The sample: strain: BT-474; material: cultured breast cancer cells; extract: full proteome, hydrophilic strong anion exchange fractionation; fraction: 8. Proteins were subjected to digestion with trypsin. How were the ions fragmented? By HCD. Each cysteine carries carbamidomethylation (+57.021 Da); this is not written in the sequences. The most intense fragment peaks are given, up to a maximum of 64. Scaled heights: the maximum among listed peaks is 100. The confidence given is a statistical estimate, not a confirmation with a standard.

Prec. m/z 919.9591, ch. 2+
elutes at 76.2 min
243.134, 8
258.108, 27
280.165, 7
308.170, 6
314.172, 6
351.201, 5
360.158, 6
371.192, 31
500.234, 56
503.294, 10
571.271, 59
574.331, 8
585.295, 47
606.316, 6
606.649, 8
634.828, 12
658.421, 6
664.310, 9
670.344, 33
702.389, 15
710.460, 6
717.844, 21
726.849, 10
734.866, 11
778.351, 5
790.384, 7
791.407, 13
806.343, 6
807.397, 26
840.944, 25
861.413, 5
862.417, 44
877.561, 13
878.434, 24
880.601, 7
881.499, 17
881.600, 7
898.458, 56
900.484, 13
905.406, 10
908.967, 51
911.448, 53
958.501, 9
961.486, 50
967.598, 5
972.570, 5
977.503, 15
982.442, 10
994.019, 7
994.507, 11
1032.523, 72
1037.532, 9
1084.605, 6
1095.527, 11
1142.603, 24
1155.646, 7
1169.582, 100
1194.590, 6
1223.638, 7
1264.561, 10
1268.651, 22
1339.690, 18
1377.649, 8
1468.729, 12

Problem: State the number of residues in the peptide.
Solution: 17 residues in total.

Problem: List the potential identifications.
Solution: [Carbamyl]-DVLEAVHAVCGAASQLR (secure)

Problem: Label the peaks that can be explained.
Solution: 503.294 [y4] | 574.331 [y5 +A] | 702.389 [y7 +GA] | 862.417 [y8 +C] | 961.486 [y9 +V] | 1032.523 [y10 +A] | 1169.582 [y11 +H] | 585.295 [y11++] | 1268.651 [y12 +V] | 634.828 [y12++] | 1339.690 [y13 +A] | 1468.729 [y14 +E] | 734.866 [y14++] | 791.407 [y15++ +L] | 840.944 [y16++ +V] | 258.108 [b2 +[Carbamyl]-DV] | 371.192 [b3 +L] | 500.234 [b4 +E] | 571.271 [b5 +A] | 670.344 [b6 +V] | 807.397 [b7 +H] | 878.434 [b8 +A] | 977.503 [b9 +V] | 911.448 [parent-NH3++] | 243.134 [internal LE] | 308.170 [internal AVH] | 314.172 [internal LEA]

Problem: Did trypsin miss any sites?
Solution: Zero missed sites.

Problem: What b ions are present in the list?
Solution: b2, b3, b4, b5, b6, b7, b8 and b9.

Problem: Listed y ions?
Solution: y4, y5, y7, y8, y9, y10, y11, y12, y13, y14, y15 and y16.